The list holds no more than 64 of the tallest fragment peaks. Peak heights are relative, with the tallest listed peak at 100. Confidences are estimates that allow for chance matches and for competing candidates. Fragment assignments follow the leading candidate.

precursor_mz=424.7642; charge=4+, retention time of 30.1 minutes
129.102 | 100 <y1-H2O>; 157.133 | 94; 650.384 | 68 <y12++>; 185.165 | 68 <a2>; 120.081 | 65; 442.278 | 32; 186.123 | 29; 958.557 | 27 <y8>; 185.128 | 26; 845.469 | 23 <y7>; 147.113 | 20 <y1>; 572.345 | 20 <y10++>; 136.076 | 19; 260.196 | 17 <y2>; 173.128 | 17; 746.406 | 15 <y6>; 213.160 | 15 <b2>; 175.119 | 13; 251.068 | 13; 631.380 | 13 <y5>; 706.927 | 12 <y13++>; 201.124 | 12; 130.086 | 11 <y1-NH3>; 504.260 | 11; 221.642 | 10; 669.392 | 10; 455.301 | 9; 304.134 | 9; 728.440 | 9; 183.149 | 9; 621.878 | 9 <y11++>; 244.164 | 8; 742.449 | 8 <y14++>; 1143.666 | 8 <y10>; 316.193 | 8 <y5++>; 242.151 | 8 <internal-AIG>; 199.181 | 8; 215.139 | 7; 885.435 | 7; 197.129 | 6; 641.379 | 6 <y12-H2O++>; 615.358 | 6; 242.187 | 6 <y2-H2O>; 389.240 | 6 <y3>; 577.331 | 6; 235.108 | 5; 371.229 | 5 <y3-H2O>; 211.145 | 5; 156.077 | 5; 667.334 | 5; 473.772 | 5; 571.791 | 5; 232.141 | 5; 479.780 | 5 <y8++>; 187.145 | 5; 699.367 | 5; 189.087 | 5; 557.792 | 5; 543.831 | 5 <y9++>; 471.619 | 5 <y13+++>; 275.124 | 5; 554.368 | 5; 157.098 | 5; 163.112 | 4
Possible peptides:
* VIAIGVGKLVDNKELK (99%)
Modifications: none
Observed mass: 1695.028 Da

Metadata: The sample derives from Pocillopora acuta. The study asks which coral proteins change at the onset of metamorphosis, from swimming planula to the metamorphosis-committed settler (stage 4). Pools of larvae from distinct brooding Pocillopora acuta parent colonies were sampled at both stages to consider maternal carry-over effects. Recorded for this sample: material: whole larvae (pool of 10); time: planula larva. The peptides result from digestion with trypsin. Mass spectrometer Q Exactive HF, fragmentation HCD.